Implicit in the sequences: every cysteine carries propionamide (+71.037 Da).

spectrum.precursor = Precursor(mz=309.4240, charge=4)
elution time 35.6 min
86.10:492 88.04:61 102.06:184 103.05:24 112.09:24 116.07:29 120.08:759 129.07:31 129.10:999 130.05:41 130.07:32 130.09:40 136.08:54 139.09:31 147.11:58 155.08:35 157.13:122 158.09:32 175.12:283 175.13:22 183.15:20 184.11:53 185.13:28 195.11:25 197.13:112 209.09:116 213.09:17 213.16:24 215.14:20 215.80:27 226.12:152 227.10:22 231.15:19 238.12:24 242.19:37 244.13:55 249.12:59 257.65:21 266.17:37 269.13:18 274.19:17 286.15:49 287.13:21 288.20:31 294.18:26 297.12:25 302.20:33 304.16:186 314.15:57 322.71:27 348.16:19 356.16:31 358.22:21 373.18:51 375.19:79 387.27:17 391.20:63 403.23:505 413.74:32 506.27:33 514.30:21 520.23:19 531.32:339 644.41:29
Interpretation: DKFEALKVER
Confidence in the match: 98%
Mass error: -3.9 ppm
Matched intensity: 62%
Bonds covered: 8 of 9
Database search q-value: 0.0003
Protein: Polyadenylate-binding protein (PANT1444_LOCUS11531, A0A7S0ETD6)
Precursor neutral mass: 1233.667 Da
Order not fixed by the main ion series: D1-K2
Explained peaks:
86.10:492[Imm-L/I] 88.04:61[a1+] 102.06:184[Imm-E] 103.05:24[none] 112.09:24[Imm-R-NH3] 116.07:29[none] 120.08:759[Imm-F] 129.07:31[none] 129.10:999[none] 130.05:41[none] 130.07:32[none] 130.09:40[none] 136.08:54[none] 139.09:31[none] 147.11:58[none] 155.08:35[none] 157.13:122[internal AL-CO] 158.09:32[y1-NH3+] 175.12:283[y1+] 175.13:22[none] 183.15:20[none] 184.11:53[none] 185.13:28[internal AL] 195.11:25[none] 197.13:112[none] 209.09:116[none] 213.09:17[none] 213.16:24[none] 215.14:20[none] 215.80:27[none] 226.12:152[b2-H2O+] 227.10:22[b2-NH3+] 231.15:19[none] 238.12:24[none] 242.19:37[internal LK] 244.13:55[b2+] 249.12:59[none] 257.65:21[y4-NH3++] 266.17:37[y4++] 269.13:18[none] 274.19:17[none] 286.15:49[y2-H2O+] 287.13:21[y2-NH3+] 288.20:31[none] 294.18:26[none] 297.12:25[none] 302.20:33[none] 304.16:186[y2+] 314.15:57[none] 322.71:27[y5++] 348.16:19[internal FEA] 356.16:31[none] 358.22:21[y6++] 373.18:51[b3-H2O+] 375.19:79[none] 387.27:17[none] 391.20:63[b3+] 403.23:505[y3+] 413.74:32[y7-H2O++] 506.27:33[none] 514.30:21[y4-NH3+] 520.23:19[none] 531.32:339[y4+] 644.41:29[y5+]

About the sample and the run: Sample details: method: Q Exactive HF. Digestion of the proteins employed trypsin. Ion dissociation was performed by HCD.